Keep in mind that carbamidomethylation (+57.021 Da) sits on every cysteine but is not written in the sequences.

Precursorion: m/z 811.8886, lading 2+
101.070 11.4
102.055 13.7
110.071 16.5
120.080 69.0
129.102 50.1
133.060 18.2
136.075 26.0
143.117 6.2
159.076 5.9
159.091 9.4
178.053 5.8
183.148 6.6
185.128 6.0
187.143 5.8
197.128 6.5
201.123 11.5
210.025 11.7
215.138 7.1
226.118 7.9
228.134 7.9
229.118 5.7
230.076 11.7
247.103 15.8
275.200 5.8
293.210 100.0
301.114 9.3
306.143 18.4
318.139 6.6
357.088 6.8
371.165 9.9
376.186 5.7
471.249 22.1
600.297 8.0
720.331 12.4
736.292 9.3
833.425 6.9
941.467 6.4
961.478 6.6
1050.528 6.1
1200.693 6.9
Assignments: imm F (120.080); b3 (306.143); y1 (133.060); y2 (247.103); imm E (102.055); b6 (720.331); y2-NH3 (230.076); imm W (159.091); y3-NH3 (301.114); y3 (318.139); b2 (159.076); FID internal (376.186)
Top hit: SAFIDWIEETIANN (confident, 99%)
Precursor error: +0.2 ppm
Matched intensity: 34%
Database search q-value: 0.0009
Observed mass: 1621.763 Da

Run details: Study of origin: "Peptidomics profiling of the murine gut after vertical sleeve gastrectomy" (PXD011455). The sample was sourced from Mus musculus. The sample: extract: 80% acetonitrile supernatant, HLB solid phase extraction, reduced and alkylated peptides. The experiment did not involve protease digestion of the sample. Instrument | Q Exactive.